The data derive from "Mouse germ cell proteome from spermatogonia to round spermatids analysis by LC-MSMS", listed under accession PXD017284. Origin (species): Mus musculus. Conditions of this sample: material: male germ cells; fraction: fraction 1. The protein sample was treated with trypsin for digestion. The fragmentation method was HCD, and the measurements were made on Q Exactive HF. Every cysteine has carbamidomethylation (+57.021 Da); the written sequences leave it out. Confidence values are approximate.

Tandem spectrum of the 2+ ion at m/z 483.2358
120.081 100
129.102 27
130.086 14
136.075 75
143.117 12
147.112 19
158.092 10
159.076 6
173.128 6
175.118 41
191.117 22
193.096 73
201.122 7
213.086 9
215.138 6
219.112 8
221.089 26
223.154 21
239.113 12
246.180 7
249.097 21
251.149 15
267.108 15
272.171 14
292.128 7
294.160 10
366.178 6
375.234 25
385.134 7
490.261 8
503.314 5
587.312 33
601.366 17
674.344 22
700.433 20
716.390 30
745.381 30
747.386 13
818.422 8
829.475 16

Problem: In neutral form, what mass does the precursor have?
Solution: Taking the proton mass 1.00728 off the m/z and then multiplying by 2 gives 964.457 Da.

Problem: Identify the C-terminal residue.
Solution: Arginine, R.

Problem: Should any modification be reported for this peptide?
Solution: No reportable modification.

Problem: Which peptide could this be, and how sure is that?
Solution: GYASPDLSR
Estimated probability: 0.99

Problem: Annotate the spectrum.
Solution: Imm-Y = 136.075 | a2+ = 193.096 | y1+ = 175.118 | y5+ = 587.312 | y7+ = 745.381 | b2+ = 221.089 | y3+ = 375.234 | y6+ = 674.344 | y1-NH3+ = 158.092 | y5++ = 294.160 | internal PD = 213.086 | y4+ = 490.261 | internal LS = 201.122 | b3+ = 292.128 | internal AS = 159.076 | internal LS-CO = 173.128

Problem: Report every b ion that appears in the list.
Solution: b2 and b3.

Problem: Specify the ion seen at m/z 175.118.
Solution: The m/z 175.118 peak is y1+, meaning the last residue (R), charge 1+.